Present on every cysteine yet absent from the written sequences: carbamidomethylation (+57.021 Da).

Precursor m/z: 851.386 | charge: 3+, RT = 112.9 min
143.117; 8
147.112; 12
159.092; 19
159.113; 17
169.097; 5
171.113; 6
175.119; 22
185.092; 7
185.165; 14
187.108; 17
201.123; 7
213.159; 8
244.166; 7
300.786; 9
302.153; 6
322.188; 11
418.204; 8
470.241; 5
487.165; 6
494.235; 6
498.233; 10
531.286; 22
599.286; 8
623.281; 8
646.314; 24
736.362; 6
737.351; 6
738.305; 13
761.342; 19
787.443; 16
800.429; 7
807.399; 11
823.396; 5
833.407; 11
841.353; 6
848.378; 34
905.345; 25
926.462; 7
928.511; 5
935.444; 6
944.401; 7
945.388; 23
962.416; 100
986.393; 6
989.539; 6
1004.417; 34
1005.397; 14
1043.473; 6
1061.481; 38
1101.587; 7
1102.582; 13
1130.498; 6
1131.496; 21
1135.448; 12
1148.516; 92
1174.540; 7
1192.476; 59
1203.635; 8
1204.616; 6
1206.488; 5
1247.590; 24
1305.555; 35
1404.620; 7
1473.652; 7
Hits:
1. YMN(deam)GHSDVVMGLVSVNSDDLNER (prob. 90%)
Intensity explained: 72%; Backbone bonds with an ion: 14 of 22; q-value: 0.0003; Neutral mass: 2551.136 Da
Interpreted peaks:
- 143.117: int. GL-CO
- 159.113: int. VS-CO
- 169.097: int. VS-H2O
- 171.113: int. GL
- 175.119: y1
- 185.165: int. LV-CO
- 187.108: int. VS
- 213.159: int. LV
- 302.153: int. MGL
- 418.204: y3
- 531.286: y4
- 646.314: y5
- 761.342: y6
- 848.378: y7
- 905.345: b8
- 944.401: y8-H2O
- 945.388: y8-NH3
- 962.416: y8
- 986.393: b9-H2O
- 1004.417: b9
- 1043.473: y9-H2O
- 1061.481: y9
- 1130.498: y10-H2O
- 1131.496: y10-NH3
- 1135.448: b10
- 1148.516: y10
- 1192.476: b11
- 1247.590: y11
- 1305.555: b12
- 1404.620: b13
- 1473.652: b14-H2O

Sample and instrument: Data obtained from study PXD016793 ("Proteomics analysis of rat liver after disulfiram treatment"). organism=Rattus norvegicus. Recorded for this sample: strain: Sprague-Dawley; material: liver; treatment: none (standard diet alone); dose: 0 mg/kg body weight; medium: standard diet; time: 12 weeks. The sample was digested using trypsin. Fragmentation was carried out by HCD, with Q Exactive as the instrument.